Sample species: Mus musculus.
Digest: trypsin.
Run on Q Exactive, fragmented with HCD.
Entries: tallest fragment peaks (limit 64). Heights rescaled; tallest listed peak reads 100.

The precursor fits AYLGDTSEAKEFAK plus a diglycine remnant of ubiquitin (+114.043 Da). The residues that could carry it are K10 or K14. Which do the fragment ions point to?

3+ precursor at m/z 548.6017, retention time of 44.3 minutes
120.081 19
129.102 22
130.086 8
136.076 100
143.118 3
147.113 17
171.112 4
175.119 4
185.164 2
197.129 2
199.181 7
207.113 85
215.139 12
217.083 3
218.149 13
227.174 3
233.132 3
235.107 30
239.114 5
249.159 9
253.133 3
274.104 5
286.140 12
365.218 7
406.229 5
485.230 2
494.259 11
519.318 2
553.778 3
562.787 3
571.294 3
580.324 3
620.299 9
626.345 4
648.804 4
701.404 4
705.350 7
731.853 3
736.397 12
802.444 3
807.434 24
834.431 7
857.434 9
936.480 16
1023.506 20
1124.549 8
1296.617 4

Answer: K10 (AYLGDTSEAK[GG]EFAK). What is seen for y1 at 147.113, y2 at 218.149 and y4 at 494.259 fits K10 and does not fit K14.

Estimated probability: 0.99
Explained peaks: immonium F 120.081; y1-H2O 129.102; y1-NH3 130.086; immonium Y 136.076; LG-CO internal 143.118; y1 147.113; LG internal 171.112; a2 207.113; DT internal 217.083; y2 218.149; b2 235.107; GDT internal 274.104; LGD internal 286.140; y3 365.218; y4 494.259; y9-H2O^2+ 553.778; y9^2+ 562.787; y10^2+ 620.299; y11^2+ 648.804; y12^2+ 705.350; y5 736.397; y6 807.434; y7 936.480; y8 1023.506; y9 1124.549; y11 1296.617